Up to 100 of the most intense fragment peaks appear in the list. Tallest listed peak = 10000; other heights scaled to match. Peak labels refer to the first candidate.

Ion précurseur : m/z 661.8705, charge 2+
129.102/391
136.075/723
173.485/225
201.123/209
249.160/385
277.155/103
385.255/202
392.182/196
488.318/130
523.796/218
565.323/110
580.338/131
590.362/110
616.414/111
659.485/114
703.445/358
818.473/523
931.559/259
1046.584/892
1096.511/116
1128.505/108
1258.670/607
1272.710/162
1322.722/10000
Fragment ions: 488.318 is y4 | 616.414 is y5 +K | 703.445 is y6 +S | 818.473 is y7 +D | 931.559 is y8 +L | 1046.584 is y9 +D | 523.796 is y9²⁺ | 580.338 is y10²⁺ +L | 277.155 is b2 +YL | 392.182 is b3 +D | 249.160 is a2 | 136.075 is imm Y
Peptide candidates:
1) YLDLDSKVRTL, high
PTMs: none; Formula: C59H99N15O19; Explained intensity: 25%; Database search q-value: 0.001; Source protein: Structural maintenance of chromosomes protein 6 (SMC6, Q96SB8); Protein's organism: Homo sapiens; Observed mass: 1321.726 Da; Order not fixed by the main ion series: V8-L11

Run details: The sample is from Homo sapiens. The sample: run type: fraction series; strain: SK-N-MC expressing HLA-A*02:01; material: cells; health: Ewing sarcoma; treatment: untreated; extract: HLA class I peptides (bb7.2 immunoprecipitation); fraction: 2. Sample preparation did not include digestion with a protease. MS instrument: Orbitrap Fusion.